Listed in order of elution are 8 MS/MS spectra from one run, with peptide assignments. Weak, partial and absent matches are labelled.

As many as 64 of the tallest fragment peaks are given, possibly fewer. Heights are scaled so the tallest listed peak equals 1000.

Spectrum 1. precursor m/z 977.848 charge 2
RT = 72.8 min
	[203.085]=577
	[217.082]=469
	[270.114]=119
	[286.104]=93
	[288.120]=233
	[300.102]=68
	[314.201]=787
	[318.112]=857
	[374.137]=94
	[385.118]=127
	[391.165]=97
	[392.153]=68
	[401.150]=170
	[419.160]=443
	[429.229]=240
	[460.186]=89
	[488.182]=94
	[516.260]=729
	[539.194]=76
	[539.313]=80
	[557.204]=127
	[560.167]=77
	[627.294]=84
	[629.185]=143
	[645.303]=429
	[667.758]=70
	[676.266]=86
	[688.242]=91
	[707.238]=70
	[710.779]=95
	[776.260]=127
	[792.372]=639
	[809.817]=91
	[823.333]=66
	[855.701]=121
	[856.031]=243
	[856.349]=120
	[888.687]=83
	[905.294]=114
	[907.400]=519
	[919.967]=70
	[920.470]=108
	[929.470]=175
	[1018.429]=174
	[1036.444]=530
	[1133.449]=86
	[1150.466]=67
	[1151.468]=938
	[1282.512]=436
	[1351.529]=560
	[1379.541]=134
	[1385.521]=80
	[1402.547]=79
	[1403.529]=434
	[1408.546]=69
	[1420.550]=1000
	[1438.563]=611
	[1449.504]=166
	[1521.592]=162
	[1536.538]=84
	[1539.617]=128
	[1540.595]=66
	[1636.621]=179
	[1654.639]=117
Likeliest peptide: MADTSS(ph)MDEDFESDYK(+4) (confidence 0.99)
PTMs: phosphorylation on S6 and a SILAC label on K16
Molecular formula: C76H108[2H]4N17O37PS2
Calculated mass: 1953.6835 Da
Protein's organism: Homo sapiens
Neutral mass: 1953.681 Da
Residues whose order the peaks leave open: M1-A2, Y15-K16
Annotated peaks:
ion	m/z
y(2)	314.201
y(3)	429.229
y(4)	516.260
y(5)	645.303
y(6)	792.372
y(7)	907.400
y(8)	1036.444
y(9)	1151.468
y(10)	1282.512
y(11)	1449.504
y(12)	1536.538
b(2)	203.085
b(3)	318.112
b(4)	419.160
y(5)-H2O	627.294
y(8)-H2O	1018.429
y(9)-H2O	1133.449
y(11)-H3PO4	1351.529
y(11)-H3PO4^2	676.266
y(12)-H3PO4	1438.563
y(13)-H3PO4	1539.617
y(14)-H3PO4	1654.639
b(3)-H2O	300.102
b(4)-H2O	401.150
b(5)-H2O	488.182
a(4)	391.165
internal DT	217.082
internal ADT	288.120

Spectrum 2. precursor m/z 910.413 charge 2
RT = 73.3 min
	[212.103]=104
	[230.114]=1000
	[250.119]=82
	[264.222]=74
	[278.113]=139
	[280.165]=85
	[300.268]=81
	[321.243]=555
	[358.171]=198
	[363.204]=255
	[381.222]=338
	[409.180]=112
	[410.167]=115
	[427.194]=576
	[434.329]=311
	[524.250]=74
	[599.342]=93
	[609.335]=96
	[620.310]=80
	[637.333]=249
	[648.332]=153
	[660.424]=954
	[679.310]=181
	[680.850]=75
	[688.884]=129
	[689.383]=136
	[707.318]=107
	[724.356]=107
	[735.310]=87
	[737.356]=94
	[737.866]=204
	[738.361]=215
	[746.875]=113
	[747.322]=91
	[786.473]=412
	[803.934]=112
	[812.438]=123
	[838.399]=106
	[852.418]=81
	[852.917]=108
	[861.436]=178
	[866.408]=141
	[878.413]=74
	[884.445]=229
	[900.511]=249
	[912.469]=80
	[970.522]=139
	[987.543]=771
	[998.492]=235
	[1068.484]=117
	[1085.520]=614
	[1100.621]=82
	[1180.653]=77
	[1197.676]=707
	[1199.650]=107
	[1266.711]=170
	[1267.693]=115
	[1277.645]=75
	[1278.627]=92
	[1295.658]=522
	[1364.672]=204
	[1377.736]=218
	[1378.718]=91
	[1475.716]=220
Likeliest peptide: TQQS(ph)PISNGS(ph)PELGIK(+4) (confidence 0.99)
PTMs: phosphorylation on S4, phosphorylation on S10 and a SILAC label on K16
Molecular formula: C70H116[2H]4N20O32P2
Calculated mass: 1818.8104 Da
Protein's organism: Homo sapiens
Neutral mass: 1818.811 Da
Residues whose order the peaks leave open: T1-Q2, P5-I6, G9-S10, P11-E12, I15-K16
Annotated peaks:
ion	m/z
y(2)	264.222
y(3)	321.243
y(4)	434.329
y(6)	660.424
y(8)	884.445
y(9)	998.492
y(10)	1085.520
y(12)	1295.658
y(12)^2	648.332
b(2)	230.114
b(3)	358.171
b(6)	735.310
y(8)-H3PO4	786.473
y(9)-H3PO4	900.511
y(10)-H3PO4	987.543
y(10)-NH3	1068.484
y(11)-H3PO4	1100.621
y(12)-H3PO4	1197.676
y(12)-H2O	1277.645
y(12)-NH3	1278.627
y(12)-H3PO4^2	599.342
y(13)-H3PO4	1364.672
y(14)-H3PO4^2	746.875
b(2)-H2O	212.103
b(4)-H3PO4	427.194
b(5)-H3PO4	524.250
b(6)-H3PO4	637.333
a(6)	707.318

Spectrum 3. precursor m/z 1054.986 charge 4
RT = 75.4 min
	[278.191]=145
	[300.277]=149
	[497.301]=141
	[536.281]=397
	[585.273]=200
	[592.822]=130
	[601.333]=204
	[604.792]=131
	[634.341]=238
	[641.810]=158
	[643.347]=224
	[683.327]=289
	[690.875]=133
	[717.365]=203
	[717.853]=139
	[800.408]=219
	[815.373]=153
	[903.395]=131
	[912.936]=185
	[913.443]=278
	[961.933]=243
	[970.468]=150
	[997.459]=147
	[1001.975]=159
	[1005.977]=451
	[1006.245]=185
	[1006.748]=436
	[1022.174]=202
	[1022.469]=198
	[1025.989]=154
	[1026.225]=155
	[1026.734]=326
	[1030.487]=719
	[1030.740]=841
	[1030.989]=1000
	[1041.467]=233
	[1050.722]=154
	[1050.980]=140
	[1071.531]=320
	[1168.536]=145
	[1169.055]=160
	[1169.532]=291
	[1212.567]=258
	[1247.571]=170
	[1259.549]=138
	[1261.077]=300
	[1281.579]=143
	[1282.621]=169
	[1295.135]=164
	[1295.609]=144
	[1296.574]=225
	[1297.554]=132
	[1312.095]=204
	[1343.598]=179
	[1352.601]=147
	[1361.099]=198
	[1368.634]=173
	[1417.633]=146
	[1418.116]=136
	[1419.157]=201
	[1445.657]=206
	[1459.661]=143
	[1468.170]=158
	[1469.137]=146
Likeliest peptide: VER(+6)LS(ph)SGPEQITLEASSTEGHPGAPS(ph)PQHTDQTEAFQK(+4) (confidence 0.55); alternatively VER(+6)LSS(ph)GPEQITLEASSTEGHPGAPS(ph)PQHTDQTEAFQK(+4) (confidence 0.35)
Protein's organism: Homo sapiens
Neutral mass: 4215.915 Da
Annotated peaks (top candidate):
ion	m/z
y(4)	497.301
y(8)	970.468
y(9)	1071.531
y(10)^2	604.792
y(12)^2	717.365
y(17)^2	961.933
y(24)^2	1296.574
y(25)^2	1361.099
y(26)^2	1417.633
y(27)^2	1468.170
b(7)	815.373
b(9)	1041.467
b(10)	1169.532
b(10)^2	585.273
b(11)	1282.621
b(11)^2	641.810
b(19)^2	1050.980
y(17)-H3PO4^2	912.936
y(22)-H3PO4^2	1168.536
y(24)-H3PO4^2	1247.571
y(25)-H3PO4^2	1312.095
y(25)-NH3^2	1352.601
y(26)-H3PO4^2	1368.634
y(27)-H3PO4^2	1419.157
y(27)-NH3^2	1459.661
b(10)-H3PO4^2	536.281
b(11)-H3PO4^2	592.822
b(12)-H3PO4^2	643.347
b(12)-H2O^2	683.327
parent-H3PO4^4	1030.487
parent-NH3^4	1050.722
y(17)-H3PO4^2 13C	913.443
parent-H3PO4^4 13C	1030.740
parent-H3PO4^4 13C2	1030.989

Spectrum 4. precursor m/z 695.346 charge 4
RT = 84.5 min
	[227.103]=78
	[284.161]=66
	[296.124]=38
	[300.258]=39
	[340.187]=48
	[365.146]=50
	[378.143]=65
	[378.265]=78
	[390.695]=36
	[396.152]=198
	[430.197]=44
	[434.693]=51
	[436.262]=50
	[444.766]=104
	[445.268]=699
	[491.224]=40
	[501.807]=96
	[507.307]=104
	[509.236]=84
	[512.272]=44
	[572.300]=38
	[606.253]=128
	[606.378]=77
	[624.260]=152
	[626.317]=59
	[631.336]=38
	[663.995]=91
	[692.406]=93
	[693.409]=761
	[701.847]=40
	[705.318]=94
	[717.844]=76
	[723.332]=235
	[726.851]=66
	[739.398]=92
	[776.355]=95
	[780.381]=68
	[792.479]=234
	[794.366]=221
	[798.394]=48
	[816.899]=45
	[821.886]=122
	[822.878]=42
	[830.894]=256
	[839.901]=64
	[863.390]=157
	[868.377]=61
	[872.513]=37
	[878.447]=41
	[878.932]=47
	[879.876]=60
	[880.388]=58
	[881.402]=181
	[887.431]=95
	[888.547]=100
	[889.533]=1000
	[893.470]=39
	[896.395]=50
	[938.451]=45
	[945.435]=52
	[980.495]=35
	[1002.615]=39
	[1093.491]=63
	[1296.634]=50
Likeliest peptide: EEHLDVASPDK(+4)ASS(ph)PELPVSVENIK(+4) (confidence 0.75); alternatively EEHLDVASPDK(+4)AS(ph)SPELPVSVENIK(+4) (confidence 0.20)
Protein's organism: Homo sapiens
Neutral mass: 2777.355 Da
Annotated peaks (top candidate):
ion	m/z
y(3)	378.265
y(4)	507.307
y(5)	606.378
y(6)	693.409
y(7)	792.479
y(8)	889.533
y(8)^2	445.268
y(9)	1002.615
y(9)^2	501.807
b(3)	396.152
b(4)	509.236
b(5)	624.260
b(6)	723.332
b(7)	794.366
b(8)	881.402
b(10)	1093.491
b(12)	1296.634
b(17)^2	945.435
y(8)-NH3	872.513
y(8)-H2O^2	436.262
b(3)-H2O	378.143
b(4)-H2O	491.224
b(5)-H2O	606.253
b(6)-H2O	705.318
b(7)-H2O	776.355
b(8)-H2O	863.390
b(14)-H3PO4^2	726.851
b(16)-H3PO4^2	839.901
b(16)-H2O^2	879.876
internal PE	227.103
internal PVS	284.161
internal PEL	340.187
internal SVEN	430.197
internal PVSVE	512.272
internal PVSVEN	626.317

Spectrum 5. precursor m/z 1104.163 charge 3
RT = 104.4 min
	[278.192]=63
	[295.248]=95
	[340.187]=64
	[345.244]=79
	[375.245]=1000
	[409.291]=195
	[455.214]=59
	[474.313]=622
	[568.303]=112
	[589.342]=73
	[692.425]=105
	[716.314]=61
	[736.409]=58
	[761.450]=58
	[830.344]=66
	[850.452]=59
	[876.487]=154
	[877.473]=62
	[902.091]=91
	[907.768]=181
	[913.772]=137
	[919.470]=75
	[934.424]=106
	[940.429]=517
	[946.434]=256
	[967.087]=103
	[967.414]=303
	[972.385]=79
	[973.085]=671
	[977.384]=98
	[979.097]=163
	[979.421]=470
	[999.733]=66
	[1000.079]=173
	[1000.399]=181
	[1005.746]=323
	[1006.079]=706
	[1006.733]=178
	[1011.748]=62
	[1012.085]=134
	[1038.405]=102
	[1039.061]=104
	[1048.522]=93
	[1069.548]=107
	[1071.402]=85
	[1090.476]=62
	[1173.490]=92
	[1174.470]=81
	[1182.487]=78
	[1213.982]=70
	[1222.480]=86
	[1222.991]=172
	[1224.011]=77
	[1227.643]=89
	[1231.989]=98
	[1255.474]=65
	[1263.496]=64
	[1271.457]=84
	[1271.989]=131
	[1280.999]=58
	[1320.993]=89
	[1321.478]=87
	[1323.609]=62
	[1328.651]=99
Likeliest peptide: no peptide assigned
Neutral mass: 3309.467 Da

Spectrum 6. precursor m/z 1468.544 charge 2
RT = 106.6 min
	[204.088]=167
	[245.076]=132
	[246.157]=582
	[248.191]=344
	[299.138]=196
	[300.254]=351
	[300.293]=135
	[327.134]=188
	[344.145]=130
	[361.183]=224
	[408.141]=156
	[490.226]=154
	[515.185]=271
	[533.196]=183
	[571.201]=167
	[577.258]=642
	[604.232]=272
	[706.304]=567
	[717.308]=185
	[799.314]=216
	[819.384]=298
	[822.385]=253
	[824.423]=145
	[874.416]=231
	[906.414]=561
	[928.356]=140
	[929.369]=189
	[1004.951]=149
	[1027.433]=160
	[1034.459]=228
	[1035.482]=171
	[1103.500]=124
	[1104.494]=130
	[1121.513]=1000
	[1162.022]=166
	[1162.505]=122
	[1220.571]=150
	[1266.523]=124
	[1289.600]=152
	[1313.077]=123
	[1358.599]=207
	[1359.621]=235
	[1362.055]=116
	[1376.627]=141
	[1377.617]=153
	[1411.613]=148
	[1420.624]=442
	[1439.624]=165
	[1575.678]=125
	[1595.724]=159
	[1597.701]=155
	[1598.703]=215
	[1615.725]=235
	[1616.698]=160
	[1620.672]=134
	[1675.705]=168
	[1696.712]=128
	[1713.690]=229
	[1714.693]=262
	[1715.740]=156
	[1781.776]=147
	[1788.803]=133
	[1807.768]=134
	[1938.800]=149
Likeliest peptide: YYEDLDEVS(ph)S(ph)TSS(ph)VSQSLESEDAR (confidence 0.60); alternatively YYEDLDEVS(ph)ST(ph)SS(ph)VSQSLESEDAR (confidence 0.15); alternatively YYEDLDEVSS(ph)T(ph)SS(ph)VSQSLESEDAR (confidence 0.10)
Protein's organism: Homo sapiens
Neutral mass: 2935.073 Da
Annotated peaks (top candidate):
ion	m/z
y(2)	246.157
y(3)	361.183
y(4)	490.226
y(5)	577.258
y(6)	706.304
y(7)	819.384
y(8)	906.414
y(9)	1034.459
y(10)	1121.513
y(11)	1220.571
b(2)	327.134
b(4)	571.201
b(6)	799.314
b(7)	928.356
b(8)	1027.433
y(10)-H2O	1103.500
y(10)-NH3	1104.494
y(12)-H3PO4	1289.600
y(13)-H3PO4	1376.627
a(2)	299.138
internal ED	245.076
internal DLD	344.145
internal YED	408.141

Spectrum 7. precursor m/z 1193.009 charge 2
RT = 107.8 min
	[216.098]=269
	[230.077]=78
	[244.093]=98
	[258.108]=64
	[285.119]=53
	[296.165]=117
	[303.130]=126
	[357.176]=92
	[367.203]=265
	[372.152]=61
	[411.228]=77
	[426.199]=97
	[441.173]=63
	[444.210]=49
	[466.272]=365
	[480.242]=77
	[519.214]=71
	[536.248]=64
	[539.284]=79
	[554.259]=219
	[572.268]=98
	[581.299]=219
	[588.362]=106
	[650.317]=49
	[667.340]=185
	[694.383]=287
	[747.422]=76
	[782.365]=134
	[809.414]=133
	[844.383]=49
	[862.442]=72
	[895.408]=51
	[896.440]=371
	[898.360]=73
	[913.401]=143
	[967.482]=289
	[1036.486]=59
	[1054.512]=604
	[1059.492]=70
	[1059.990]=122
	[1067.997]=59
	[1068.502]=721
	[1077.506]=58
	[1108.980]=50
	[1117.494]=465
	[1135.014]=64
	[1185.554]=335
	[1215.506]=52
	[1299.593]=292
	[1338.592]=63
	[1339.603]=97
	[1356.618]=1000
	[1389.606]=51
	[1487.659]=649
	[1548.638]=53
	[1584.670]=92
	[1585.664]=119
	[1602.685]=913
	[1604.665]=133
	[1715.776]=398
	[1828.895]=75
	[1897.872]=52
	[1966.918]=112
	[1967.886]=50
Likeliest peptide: SQSSS(ph)LLDMGNMSASDLDVADR(+6) (confidence 0.50); alternatively SQSS(ph)SLLDMGNMSASDLDVADR(+6) (confidence 0.50)
Protein's organism: Homo sapiens
Neutral mass: 2384.003 Da
Annotated peaks (top candidate):
ion	m/z
y(2)	296.165
y(3)	367.203
y(4)	466.272
y(5)	581.299
y(6)	694.383
y(7)	809.414
y(8)	896.440
y(9)	967.482
y(10)	1054.512
y(11)	1185.554
y(12)	1299.593
y(13)	1356.618
y(14)	1487.659
y(15)	1602.685
y(16)	1715.776
b(2)	216.098
b(3)	303.130
b(8)	898.360
y(15)-H2O	1584.670
y(15)-NH3	1585.664
y(18)-H3PO4	1897.872
b(3)-H2O	285.119
b(4)-H2O	372.152
b(6)-H3PO4	572.268

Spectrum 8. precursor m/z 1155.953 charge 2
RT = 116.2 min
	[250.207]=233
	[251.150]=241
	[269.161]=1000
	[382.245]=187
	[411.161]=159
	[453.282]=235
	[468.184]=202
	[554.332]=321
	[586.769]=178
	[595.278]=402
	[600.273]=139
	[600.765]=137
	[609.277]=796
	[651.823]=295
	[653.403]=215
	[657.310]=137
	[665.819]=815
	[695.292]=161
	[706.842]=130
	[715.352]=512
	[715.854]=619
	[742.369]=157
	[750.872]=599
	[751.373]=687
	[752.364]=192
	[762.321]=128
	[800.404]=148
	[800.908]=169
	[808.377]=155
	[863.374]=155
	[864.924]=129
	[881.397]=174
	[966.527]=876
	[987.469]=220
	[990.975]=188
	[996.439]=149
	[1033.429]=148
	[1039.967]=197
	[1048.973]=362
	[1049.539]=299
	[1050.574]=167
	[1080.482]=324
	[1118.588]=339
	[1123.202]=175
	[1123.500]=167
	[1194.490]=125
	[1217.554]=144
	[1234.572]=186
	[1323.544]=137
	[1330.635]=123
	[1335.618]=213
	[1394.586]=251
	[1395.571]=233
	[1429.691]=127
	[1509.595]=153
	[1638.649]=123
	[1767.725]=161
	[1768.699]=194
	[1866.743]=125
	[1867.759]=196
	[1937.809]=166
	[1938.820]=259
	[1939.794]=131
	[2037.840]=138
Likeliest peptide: GSSS(ph)QGPS(ph)QTST(ph)PTDVTAIHL (confidence 0.15); alternatively GSS(ph)SQGPS(ph)QTST(ph)PTDVTAIHL (confidence 0.15); alternatively GS(ph)SSQGPS(ph)QTST(ph)PTDVTAIHL (confidence 0.10); alternatively GSS(ph)S(ph)QGPSQTST(ph)PTDVTAIHL (confidence 0.10)
Neutral mass: 2309.891 Da
Annotated peaks (top candidate):
ion	m/z
y(2)	269.161
y(3)	382.245
y(4)	453.282
y(5)	554.332
y(6)	653.403
y(9)	966.527
y(11)	1234.572
y(12)	1335.618
y(2)-H2O	251.150
y(16)-NH3	1767.725

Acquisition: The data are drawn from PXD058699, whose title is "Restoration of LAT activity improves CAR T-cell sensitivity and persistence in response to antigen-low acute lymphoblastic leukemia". Sampled organism(s): Homo sapiens. Recorded for this sample: strain: Jurkat (CD22BBz CAR clone) co-incubated with NALM6; material: cells; time: 15 min co-incubation; extract: phosphopeptides (TiO2 and Fe-NTA enrichment); fraction: high pH fraction 5. For digestion, trypsin was used. The instrument in this experiment was Q Exactive HF-X; ions were fragmented by HCD.